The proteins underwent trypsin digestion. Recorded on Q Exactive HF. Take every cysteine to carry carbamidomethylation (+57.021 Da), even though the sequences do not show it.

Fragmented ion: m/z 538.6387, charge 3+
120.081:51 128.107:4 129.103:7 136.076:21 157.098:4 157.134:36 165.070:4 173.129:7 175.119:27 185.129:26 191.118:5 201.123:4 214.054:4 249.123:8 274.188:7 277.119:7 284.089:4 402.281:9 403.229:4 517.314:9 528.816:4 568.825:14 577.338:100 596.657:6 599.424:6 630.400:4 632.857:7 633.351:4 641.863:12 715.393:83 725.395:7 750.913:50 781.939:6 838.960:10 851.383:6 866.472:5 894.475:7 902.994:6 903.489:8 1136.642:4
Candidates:
#1 LAFEPGERDLVVLR (confidence 99%)
Modified residues: none; Chemical formula: C73H120N20O21; Error: +0.4 ppm; Matched intensity: 73%; Cleavages seen: 7 of 13; Measured neutral mass: 1612.894 Da
Peaks accounted for: 577.338 = y10++, 715.393 = y12++, 120.081 = immonium F, 750.913 = y13++, 157.134 = a2+, 175.119 = y1+, 185.129 = b2+, 568.825 = y10-NH3++, 641.863 = y11++, 249.123 = FE-CO internal, 632.857 = y11-H2O++, 277.119 = FE internal, 599.424 = y5+, 1136.642 = y10-NH3+, 633.351 = y11-NH3++, 528.816 = y9++